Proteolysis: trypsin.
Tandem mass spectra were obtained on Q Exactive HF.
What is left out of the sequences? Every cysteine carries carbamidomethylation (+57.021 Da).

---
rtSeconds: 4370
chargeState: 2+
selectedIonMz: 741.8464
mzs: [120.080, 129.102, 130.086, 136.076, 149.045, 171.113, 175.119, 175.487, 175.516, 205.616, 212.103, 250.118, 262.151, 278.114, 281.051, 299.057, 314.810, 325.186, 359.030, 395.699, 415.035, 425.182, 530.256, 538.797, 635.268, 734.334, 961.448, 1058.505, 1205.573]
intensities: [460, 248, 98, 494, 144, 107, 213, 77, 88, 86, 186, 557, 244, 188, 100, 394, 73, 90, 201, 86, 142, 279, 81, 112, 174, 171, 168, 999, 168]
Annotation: 175.119 -> y1, 262.151 -> y2, 635.268 -> y5, 734.334 -> y6, 961.448 -> y8, 1058.505 -> y9, 1205.573 -> y10, 278.114 -> b2, 425.182 -> b3, 250.118 -> a2, 212.103 -> internal PN, 325.186 -> internal PNL, 120.080 -> F immonium, 136.076 -> Y immonium
Suggested sequence: NYFPNLVEEDSR
Certainty: 99%
PTMs: none
Elemental formula: C65H95N17O23
Calculated mass: 1481.6787 Da
Error: -0.3 ppm
Cleavages seen: 7 of 11
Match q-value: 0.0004
Neutral mass: 1481.678 Da
Order taken from the database: N1-Y2, N5-L6, E8-D10